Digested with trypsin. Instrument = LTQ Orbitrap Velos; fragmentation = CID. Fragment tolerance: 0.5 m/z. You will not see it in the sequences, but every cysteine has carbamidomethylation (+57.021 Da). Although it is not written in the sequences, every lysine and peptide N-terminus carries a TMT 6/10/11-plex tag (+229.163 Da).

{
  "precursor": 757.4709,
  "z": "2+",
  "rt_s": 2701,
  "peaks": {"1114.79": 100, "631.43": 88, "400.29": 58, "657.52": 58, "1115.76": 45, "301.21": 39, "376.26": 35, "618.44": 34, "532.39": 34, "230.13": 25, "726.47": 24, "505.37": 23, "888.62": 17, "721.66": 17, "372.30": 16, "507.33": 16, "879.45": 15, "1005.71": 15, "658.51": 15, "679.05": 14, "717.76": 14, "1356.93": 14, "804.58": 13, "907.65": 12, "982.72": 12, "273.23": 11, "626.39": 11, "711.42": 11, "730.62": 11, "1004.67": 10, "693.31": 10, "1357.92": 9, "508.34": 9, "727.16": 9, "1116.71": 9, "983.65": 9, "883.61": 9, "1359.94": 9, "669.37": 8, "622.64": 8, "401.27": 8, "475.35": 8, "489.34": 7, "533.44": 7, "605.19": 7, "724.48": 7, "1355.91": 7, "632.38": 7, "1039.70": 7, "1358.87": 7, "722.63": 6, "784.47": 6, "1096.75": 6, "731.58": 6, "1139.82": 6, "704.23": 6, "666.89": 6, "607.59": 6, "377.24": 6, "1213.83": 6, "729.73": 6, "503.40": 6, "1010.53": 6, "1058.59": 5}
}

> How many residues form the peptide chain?
It contains 11 residues.

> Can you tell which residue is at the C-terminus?
K = lysine.

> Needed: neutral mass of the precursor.
The m/z less the proton mass (1.00728), all multiplied by 2, is 1512.927 Da.

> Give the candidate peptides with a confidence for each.
AVPEGTVVGVK
Confidence: 99%

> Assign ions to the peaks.
273.23 [a(1)], 301.21 [b(1)], 372.30 [a(2)], 376.26 [y(1)], 377.24 [y(1) M+1], 400.29 [b(2)], 401.27 [b(2) M+1], 475.35 [y(2)], 532.39 [y(3)], 533.44 [y(3) M+1], 607.59 [y(10)++], 626.39 [b(4)], 631.43 [y(4)], 632.38 [y(4) M+1], 730.62 [y(5)], 731.58 [y(5) M+1], 784.47 [b(6)], 883.61 [b(7)], 888.62 [y(7)], 982.72 [b(8)], 983.65 [b(8) M+1], 1039.70 [b(9)], 1096.75 [y(9)-H2O], 1114.79 [y(9)], 1115.76 [y(9) M+1], 1213.83 [y(10)]